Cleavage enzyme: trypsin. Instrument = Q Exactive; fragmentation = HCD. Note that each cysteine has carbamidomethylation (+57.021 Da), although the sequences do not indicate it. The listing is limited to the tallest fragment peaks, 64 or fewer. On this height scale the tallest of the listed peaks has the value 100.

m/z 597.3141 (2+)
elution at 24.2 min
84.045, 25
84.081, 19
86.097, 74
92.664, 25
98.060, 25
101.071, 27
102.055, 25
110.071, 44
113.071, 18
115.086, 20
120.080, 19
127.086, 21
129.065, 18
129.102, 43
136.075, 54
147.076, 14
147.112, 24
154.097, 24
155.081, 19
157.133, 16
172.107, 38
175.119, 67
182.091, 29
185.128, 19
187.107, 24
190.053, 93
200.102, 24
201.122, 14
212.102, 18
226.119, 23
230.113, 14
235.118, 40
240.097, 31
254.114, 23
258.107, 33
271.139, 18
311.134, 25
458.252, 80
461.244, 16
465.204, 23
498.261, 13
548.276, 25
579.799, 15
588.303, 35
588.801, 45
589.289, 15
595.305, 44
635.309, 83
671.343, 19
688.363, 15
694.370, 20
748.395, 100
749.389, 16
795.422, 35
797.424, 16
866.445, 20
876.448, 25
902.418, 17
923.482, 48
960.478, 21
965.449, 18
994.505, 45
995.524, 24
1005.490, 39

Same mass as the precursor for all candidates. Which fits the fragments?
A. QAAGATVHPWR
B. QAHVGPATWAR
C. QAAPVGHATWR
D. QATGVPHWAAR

Answer: A (QAAGATVHPWR). The b and y ion matches total 9 for A, 3 for B, 5 for C and 3 for D.

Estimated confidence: 0.99
Fragment annotation: 175.119 = y1, 458.252 = y3, 595.305 = y4, 694.370 = y5, 795.422 = y6, 866.445 = y7, 923.482 = y8, 994.505 = y9, 200.102 = b2, 271.139 = b3, 182.091 = b2-18, 254.114 = b3-17, 311.134 = b4-17, 101.071 = a1, 172.107 = a2, 588.303 = precursor-18(2+), 588.801 = precursor-17(2+), 212.102 = int(GAT-18), 230.113 = int(GAT), 84.045 = immonium Q-17, 110.071 = immonium H